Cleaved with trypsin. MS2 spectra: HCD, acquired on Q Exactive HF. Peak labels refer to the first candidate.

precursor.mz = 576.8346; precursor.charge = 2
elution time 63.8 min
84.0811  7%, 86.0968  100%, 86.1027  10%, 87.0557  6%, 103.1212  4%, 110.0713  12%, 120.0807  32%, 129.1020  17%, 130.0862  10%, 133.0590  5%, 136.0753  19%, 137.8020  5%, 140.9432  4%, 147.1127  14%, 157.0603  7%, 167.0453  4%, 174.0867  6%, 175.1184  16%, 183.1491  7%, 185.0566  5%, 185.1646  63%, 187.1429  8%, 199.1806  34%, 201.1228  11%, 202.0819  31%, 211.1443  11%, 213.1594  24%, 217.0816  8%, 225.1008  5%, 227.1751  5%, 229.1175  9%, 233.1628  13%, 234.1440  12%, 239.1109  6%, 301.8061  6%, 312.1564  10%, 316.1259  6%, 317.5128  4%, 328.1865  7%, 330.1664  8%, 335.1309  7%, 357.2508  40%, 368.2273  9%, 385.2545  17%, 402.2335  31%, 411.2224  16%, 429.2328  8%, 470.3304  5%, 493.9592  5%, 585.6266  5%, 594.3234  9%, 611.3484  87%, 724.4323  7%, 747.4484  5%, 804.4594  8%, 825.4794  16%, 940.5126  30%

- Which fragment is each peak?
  {"175.12": "y1", "385.25": "y3", "611.35": "y5", "724.43": "y6", "825.48": "y7", "940.51": "y8", "213.16": "b2", "328.19": "b3", "429.23": "b4", "368.23": "y3-NH3", "594.32": "y5-NH3", "411.22": "b4-H2O", "185.16": "a2", "183.15": "internal-IP-CO", "201.12": "internal-ID-CO", "211.14": "internal-IP", "217.08": "internal-DT", "229.12": "internal-ID", "312.16": "internal-IDT-H2O", "330.17": "internal-IDT", "86.10": "L/I immonium"}

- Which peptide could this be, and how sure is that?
  VIDTIPEPLR
Probability correct: 99%